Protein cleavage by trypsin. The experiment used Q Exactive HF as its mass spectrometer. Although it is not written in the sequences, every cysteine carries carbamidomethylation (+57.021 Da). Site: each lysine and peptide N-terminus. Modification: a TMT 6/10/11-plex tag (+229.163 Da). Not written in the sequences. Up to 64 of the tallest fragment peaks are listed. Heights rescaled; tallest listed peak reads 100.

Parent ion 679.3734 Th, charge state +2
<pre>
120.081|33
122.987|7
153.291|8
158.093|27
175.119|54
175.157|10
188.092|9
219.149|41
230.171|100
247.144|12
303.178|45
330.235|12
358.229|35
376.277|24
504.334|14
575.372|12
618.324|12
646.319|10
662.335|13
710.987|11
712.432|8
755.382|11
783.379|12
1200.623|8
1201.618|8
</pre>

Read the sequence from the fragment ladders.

From precursor m/z 679.3734 and charge 2+, the neutral mass comes to 1356.732 Da.

The y ladder begins at 19.018 (water plus a proton) and is read from the C-terminus:
y1 376.277: +357.259 = K(+229.16)
y2 504.334: +128.057 = Q
y3 575.372: +71.038 = A
y4 712.432: +137.060 = H
Gap between the last y ion and the whole peptide (MH+): 645.31 = a stretch that the mass alone does not identify

b ladder, starting at 1.007 for a proton, read from the N-terminus:
b1 358.229: +357.222 = Q with the terminal +229.16
b3 646.319: +288.090 = a gap that may be C(+57.02) + Q (this step gives no order)
b4 783.379: +137.060 = H
What remains between the final b ion and the whole peptide (MH+, less water)? 556.35 = a stretch that the mass alone does not identify

Reading, N- to C-terminus: Q<288.090>HAQK (unresolved stretches are given as masses).

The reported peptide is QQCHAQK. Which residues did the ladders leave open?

288.090 = QC[Carbamidomethyl] (calculated 288.089)
Peptide mass: 1356.734 Da (calculated).

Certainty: 0.99
What each peak is: 230.171 = tag ion, 358.229 = b1, 376.277 = y1, 504.334 = y2, 783.379 = b4, 330.235 = a1, 618.324 = a3, 575.372 = y3, 755.382 = a4, 646.319 = b3, 712.432 = y4